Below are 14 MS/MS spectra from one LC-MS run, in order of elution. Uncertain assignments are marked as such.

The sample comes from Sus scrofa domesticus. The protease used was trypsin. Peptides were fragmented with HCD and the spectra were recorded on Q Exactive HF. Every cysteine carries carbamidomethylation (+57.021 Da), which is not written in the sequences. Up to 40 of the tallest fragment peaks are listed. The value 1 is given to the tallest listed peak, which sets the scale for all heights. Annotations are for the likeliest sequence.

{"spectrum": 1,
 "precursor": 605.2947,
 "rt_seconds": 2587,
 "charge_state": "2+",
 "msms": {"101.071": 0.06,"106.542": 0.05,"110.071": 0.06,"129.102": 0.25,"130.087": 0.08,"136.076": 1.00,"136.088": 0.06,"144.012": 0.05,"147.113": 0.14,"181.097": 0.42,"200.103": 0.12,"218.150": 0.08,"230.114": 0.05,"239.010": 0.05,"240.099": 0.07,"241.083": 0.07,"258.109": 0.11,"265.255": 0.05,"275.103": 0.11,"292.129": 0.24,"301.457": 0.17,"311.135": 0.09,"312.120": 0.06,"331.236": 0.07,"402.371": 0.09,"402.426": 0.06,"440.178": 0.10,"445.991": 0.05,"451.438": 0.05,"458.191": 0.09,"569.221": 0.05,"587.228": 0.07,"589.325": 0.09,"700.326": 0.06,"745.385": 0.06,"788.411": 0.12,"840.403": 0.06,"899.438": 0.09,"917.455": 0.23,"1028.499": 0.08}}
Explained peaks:
mz,ion
147.113,y1 +K
218.150,y2 +A
331.236,y3 +I
589.325,y5 +EE
788.411,y7 +AQ
917.455,y8 +E
292.129,b2 +YQ
129.102,y1-H2O
130.087,y1-NH3
899.438,y8-H2O
1028.499,y9-NH3
275.103,b2-NH3
200.103,int. AQ
230.114,int. QE-CO
240.099,int. QE-H2O
258.109,int. QE
458.191,int. EAQE
101.071,Imm-Q
136.076,Imm-Y
Hits:
  YQEAQEEIAK picked at isotope +1 99%
Modifications: none
Formula: C52H81N13O20
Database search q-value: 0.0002
Observed mass: 1208.575 Da (M+1 peak)

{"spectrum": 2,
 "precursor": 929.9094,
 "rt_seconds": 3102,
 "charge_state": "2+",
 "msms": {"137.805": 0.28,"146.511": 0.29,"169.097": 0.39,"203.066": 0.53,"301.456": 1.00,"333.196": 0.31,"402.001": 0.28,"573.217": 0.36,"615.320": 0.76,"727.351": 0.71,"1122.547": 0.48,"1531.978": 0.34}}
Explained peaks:
mz,ion
333.196,y2 +WK
615.320,y5 +PNA
1122.547,y10
727.351,y13^2+ +PAY
203.066,b2 +SD
573.217,b6
169.097,int. PA
Hits:
  SDSDPAYGQQGHPNAWK picked at isotope +1 90%
Modifications: none
Formula: C80H112N24O28
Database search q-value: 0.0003
Observed mass: 1857.804 Da (M+1 peak)

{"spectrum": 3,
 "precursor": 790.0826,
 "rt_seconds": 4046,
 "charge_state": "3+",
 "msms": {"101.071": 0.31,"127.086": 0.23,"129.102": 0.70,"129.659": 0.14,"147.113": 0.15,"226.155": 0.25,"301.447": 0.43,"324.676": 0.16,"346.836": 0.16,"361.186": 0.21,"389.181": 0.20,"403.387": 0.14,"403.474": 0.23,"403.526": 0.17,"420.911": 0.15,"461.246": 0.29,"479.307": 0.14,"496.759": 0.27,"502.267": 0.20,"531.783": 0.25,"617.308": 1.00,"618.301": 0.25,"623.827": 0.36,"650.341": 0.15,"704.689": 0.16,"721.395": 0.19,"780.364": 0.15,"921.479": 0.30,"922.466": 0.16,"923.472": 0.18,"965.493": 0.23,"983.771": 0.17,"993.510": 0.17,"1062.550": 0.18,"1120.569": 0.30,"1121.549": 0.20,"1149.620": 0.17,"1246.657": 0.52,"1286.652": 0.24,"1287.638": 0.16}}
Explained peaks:
mz,ion
147.113,y1 +K
617.308,y6
531.783,y10^2+
1149.620,y11 +S
1246.657,y12 +P
623.827,y12^2+
921.479,b10
461.246,b10^2+
496.759,b11^2+ +A
1120.569,b12 +Q
129.102,y1-H2O
1286.652,b14-H2O
1287.638,b14-NH3
226.155,int. PK
389.181,int. PSGF
502.267,int. PSGFL
101.071,Imm-Q
Hits:
  AAEGPKPVGNAQPSGFLKPMGNAK picked at isotope +2 90%
Modifications: none
Formula: C104H168N30O31S
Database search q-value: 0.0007
Observed mass: 2367.226 Da (M+2 peak)

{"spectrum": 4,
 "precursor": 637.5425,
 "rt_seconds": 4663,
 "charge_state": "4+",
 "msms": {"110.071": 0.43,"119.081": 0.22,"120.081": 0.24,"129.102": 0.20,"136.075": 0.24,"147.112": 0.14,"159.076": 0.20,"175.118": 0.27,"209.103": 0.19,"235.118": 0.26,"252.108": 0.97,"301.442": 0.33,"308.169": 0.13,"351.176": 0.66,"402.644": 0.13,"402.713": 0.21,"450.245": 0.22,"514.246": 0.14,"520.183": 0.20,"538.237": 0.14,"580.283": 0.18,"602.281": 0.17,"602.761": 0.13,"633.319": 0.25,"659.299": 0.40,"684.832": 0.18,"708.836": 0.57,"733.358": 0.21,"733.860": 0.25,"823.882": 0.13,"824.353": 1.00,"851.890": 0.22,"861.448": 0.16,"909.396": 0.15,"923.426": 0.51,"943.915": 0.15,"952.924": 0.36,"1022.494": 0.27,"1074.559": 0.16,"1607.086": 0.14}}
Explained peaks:
mz,ion
175.118,y1 +R
538.237,y9^2+
602.761,y10^2+ +E
659.299,y11^2+ +L
708.836,y12^2+ +V
851.890,y15^2+ +GTQ
909.396,y16^2+ +D
952.924,y17^2+ +S
943.915,y17-H2O^2+
159.076,a2
110.071,Imm-H
Hits:
  GEQDVISDGTQVLECSHEGSSRR picked at isotope +1 85%
Modifications: only the fixed ones
Formula: C100H164N34O42S
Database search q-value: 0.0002
Observed mass: 2546.141 Da (M+1 peak)

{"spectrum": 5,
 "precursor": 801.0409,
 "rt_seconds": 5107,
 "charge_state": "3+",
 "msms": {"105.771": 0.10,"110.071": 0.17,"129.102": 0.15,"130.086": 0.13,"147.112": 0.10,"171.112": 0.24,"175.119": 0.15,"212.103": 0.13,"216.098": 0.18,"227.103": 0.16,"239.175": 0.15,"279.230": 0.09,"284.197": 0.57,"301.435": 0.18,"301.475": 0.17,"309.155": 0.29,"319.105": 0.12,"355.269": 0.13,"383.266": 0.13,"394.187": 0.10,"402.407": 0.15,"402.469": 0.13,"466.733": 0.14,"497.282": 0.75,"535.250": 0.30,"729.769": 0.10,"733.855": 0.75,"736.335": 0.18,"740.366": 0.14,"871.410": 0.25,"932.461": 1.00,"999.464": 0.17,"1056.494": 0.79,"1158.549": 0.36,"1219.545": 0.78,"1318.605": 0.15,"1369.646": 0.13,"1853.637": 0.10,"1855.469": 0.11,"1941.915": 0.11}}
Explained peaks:
mz,ion
175.119,y1 +R
736.335,y7
932.461,y9 +PV
466.733,y9^2+
1158.549,y11 +PE
1369.646,y13 +PN
733.855,y14^2+ +P
216.098,b2 +SQ
309.155,int. PPN
319.105,int. SCA
535.250,int. PPNPE
Hits:
  SQASSCALQPPNPEPVGICSGSR picked at isotope +2 90%
Modifications: only the fixed ones
Formula: C97H159N31O36S2
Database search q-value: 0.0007
Observed mass: 2400.101 Da (M+2 peak)

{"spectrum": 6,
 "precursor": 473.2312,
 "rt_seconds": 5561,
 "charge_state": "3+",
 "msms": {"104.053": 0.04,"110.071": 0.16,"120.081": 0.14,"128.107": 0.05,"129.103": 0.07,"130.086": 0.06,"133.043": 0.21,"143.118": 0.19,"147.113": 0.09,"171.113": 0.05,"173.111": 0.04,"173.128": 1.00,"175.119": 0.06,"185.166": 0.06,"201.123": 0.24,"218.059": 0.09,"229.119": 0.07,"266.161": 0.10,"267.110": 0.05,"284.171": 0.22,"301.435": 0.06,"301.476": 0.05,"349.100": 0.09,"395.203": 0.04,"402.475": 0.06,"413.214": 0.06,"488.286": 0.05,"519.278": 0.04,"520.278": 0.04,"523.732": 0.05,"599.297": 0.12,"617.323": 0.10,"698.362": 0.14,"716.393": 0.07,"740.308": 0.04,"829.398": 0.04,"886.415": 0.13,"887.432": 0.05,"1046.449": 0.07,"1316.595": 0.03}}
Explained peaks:
mz,ion
147.113,y1 +K
284.171,y2 +H
413.214,y3 +E
599.297,y4 +W
698.362,y5 +V
829.398,y6 +M
886.415,y7 +G
1046.449,y8 +C
523.732,y8^2+
201.123,b2 +SL
129.103,y1-H2O
130.086,y1-NH3
266.161,y2-H2O
395.203,y3-H2O
173.128,a2
143.118,int. LG-CO
171.113,int. LG
218.059,int. CG
267.110,int. EH
349.100,int. CGM
104.053,Imm-M
110.071,Imm-H
133.043,Imm-C(cam)
Hits:
  SLGLCGMVWEHK picked at isotope +1 99%
Modifications: only the fixed ones
Formula: C62H97N17O17S2
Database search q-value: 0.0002
Observed mass: 1416.672 Da (M+1 peak)

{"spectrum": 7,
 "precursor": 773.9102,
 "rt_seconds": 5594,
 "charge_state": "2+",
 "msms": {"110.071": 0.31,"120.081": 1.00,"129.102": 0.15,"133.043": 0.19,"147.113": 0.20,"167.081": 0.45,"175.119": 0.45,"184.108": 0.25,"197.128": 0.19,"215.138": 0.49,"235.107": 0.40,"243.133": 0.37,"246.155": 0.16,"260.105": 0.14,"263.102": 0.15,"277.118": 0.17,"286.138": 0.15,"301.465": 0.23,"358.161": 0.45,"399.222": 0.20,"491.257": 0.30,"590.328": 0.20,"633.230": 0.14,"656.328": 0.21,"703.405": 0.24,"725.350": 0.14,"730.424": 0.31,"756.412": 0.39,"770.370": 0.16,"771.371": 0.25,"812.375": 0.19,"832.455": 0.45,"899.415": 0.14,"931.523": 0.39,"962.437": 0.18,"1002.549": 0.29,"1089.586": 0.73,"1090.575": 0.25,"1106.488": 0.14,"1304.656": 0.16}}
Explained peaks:
mz,ion
175.119,y1 +R
491.257,y5
590.328,y6 +V
703.405,y7 +I
832.455,y8 +E
931.523,y9 +V
1002.549,y10 +A
1089.586,y11 +S
243.133,b2 +IE
358.161,b3 +D
215.138,a2
399.222,int. EIVG
Hits:
  IEDVSAVEIVGGTTR picked at isotope +1 99%
Modifications: none
Formula: C65H112N18O25
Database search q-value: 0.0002
Observed mass: 1545.806 Da (M+1 peak)

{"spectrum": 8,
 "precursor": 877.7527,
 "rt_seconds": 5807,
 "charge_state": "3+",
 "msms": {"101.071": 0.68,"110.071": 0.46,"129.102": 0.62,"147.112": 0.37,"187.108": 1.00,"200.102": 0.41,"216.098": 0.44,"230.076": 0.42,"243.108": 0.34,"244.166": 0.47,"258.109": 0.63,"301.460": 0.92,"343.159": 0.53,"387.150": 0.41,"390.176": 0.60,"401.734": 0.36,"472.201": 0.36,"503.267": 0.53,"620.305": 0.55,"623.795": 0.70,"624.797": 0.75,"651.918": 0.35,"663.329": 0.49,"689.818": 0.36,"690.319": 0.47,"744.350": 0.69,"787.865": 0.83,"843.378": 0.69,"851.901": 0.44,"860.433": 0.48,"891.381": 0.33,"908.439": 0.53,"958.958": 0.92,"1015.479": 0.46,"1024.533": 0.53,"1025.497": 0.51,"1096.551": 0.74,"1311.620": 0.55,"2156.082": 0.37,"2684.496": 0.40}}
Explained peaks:
mz,ion
147.112,y1 +K
744.350,y13^2+
787.865,y14^2+ +S
851.901,y15^2+ +Q
908.439,y16^2+ +L
958.958,y17^2+ +T
343.159,b3 +DVQ
472.201,b4 +E
129.102,y1-H2O
843.378,y15-NH3^2+
187.108,a2
387.150,int. QEE
101.071,Imm-Q
Hits:
  DVQEELTLQSPDLSDGREDEQVK picked at isotope +1 90%
Modifications: none
Formula: C108H176N30O46
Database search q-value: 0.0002
Observed mass: 2630.236 Da (M+1 peak)

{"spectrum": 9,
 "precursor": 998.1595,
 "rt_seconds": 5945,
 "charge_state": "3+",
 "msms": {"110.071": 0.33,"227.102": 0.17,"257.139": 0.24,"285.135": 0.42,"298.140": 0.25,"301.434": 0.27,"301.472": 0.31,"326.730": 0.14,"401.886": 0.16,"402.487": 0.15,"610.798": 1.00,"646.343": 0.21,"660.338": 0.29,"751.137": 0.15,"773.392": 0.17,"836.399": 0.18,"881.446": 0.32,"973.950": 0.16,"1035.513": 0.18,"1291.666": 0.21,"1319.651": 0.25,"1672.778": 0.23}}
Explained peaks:
mz,ion
836.399,y16^2+
285.135,b2 +HF
881.446,b8
1035.513,b10 +PG
610.798,b12^2+ +AN
1319.651,b13 +V
660.338,b13^2+
773.392,b15^2+ +PE
257.139,a2
1291.666,a13
227.102,int. PE
298.140,int. PEA
110.071,Imm-H
Hits:
  HFSQRPGAPGANVPEAATEQALEEAVDAK picked at isotope +2 60%
Observed mass: 2991.457 Da (M+2 peak)

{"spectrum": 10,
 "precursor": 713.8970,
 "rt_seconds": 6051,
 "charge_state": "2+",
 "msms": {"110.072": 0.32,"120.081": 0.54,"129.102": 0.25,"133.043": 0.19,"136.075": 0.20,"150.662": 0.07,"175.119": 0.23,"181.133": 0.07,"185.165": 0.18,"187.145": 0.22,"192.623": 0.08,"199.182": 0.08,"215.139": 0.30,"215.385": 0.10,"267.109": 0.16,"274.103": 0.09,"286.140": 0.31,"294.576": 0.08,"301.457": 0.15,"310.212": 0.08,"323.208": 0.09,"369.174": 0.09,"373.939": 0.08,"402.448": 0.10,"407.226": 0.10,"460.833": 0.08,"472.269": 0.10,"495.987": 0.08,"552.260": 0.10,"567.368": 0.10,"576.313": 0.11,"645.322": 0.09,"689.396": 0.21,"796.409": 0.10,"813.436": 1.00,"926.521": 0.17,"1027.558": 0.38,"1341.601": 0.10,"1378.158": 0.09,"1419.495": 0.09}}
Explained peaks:
mz,ion
175.119,y1 +R
813.436,y7
407.226,y7^2+
926.521,y8 +L
286.140,b3 +GDL
796.409,y7-NH3
187.145,int. IT-CO
215.139,int. IT
110.072,Imm-H
136.075,Imm-Y
Hits:
  GDLITLPAGIYHR picked at isotope +1 90%
Modifications: none
Formula: C65H104N18O18
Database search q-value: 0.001
Observed mass: 1425.779 Da (M+1 peak)

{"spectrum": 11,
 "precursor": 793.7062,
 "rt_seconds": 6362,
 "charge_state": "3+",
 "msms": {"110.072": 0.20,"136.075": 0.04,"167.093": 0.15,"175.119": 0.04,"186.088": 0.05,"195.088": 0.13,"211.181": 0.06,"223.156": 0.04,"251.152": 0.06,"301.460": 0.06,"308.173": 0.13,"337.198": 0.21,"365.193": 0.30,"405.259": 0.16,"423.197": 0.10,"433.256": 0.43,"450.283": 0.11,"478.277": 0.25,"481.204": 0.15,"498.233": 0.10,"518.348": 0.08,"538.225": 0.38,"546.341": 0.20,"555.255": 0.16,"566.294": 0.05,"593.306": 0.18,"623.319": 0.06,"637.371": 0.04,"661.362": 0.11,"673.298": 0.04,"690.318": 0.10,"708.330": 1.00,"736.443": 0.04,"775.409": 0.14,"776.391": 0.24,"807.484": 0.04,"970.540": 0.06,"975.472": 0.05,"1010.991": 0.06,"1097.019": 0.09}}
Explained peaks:
mz,ion
175.119,y1 +R
637.371,y5
736.443,y6 +V
807.484,y7 +A
970.540,y8 +Y
975.472,y17^2+
1010.991,y18^2+ +A
1097.019,y20^2+ +GD
186.088,b2 +GQ
136.075,Imm-Y
Hits:
  GQGDASSDRFSNADYAVSYVLR picked at isotope +1 90%
Modifications: none
Formula: C101H152N30O37
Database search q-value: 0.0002
Observed mass: 2378.097 Da (M+1 peak)

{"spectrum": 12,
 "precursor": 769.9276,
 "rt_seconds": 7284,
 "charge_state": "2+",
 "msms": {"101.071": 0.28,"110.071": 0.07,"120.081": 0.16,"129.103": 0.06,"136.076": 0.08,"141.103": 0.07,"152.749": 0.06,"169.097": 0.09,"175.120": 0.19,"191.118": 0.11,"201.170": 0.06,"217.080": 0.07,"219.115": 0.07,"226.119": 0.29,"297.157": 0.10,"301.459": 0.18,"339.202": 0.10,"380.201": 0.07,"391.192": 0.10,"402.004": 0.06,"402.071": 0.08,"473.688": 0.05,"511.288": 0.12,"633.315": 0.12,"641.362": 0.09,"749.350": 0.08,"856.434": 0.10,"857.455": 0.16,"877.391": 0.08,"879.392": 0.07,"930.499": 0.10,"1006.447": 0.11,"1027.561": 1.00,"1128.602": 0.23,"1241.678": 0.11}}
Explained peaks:
mz,ion
175.120,y1 +R
930.499,y8
1027.561,y9 +P
1128.602,y10 +T
1241.678,y11 +L
169.097,b2 +AP
297.157,b3 +Q
511.288,b5 +LT
141.103,a2
226.119,int. PQ
339.202,int. PQL
101.071,Imm-Q
Hits:
  APQLTPPELMALTR picked at isotope +1 90%
Modifications: none
Formula: C68H116N18O20S
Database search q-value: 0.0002
Observed mass: 1537.841 Da (M+1 peak)

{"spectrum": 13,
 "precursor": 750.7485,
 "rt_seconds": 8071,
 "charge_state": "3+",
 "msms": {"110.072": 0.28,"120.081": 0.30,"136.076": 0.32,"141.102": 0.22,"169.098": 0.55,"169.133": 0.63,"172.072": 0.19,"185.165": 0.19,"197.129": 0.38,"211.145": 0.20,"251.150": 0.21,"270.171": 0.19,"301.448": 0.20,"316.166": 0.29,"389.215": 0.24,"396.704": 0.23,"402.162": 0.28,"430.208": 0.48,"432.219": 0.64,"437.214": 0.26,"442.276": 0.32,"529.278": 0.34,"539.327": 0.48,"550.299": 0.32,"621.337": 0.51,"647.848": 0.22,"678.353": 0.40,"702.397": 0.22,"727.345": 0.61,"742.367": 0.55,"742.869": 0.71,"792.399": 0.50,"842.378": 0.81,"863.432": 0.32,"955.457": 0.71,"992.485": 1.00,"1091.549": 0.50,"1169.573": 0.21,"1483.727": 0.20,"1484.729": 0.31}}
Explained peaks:
mz,ion
647.848,y11^2+
437.214,y7-NH3^2+
110.072,Imm-H
120.081,Imm-F
Hits:
  ALSITLVQEPPPLCTVVHFK picked at isotope +1 50%
  PVPGAQAQQVKIRPGYKPCR 10%
More than one sequence is compatible with the scan.
Observed mass: 2249.224 Da (M+1 peak)

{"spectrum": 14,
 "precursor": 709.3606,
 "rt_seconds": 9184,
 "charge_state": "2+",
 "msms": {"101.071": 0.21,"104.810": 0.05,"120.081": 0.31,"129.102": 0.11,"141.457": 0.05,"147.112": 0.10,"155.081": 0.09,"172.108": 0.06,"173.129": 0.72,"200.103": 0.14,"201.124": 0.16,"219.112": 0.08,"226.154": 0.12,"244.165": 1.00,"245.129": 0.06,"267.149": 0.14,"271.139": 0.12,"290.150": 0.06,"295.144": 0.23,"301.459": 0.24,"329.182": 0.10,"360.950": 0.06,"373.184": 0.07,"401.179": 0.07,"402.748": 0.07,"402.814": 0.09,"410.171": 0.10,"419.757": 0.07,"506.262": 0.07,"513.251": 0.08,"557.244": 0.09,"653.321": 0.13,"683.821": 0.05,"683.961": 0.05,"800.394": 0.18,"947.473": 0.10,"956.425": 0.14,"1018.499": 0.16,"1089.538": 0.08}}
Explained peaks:
mz,ion
147.112,y1 +K
244.165,y2 +P
506.262,y4 +FD
653.321,y5 +F
800.394,y6 +F
947.473,y7 +F
1018.499,y8 +A
1089.538,y9 +A
201.124,b2 +SI
329.182,b3 +Q
129.102,y1-H2O
226.154,y2-H2O
173.129,a2
172.108,int. QA-CO
200.103,int. QA
219.112,int. AF
267.149,int. FF-CO
271.139,int. QAA
290.150,int. AAF
295.144,int. FF
410.171,int. FFD
513.251,int. AFFF
101.071,Imm-Q
120.081,Imm-F
Hits:
  SIQAAFFFFDPK 99%
Modifications: none
Formula: C71H96N14O17
Mass error: -0.8 ppm
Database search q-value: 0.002
Observed mass: 1416.707 Da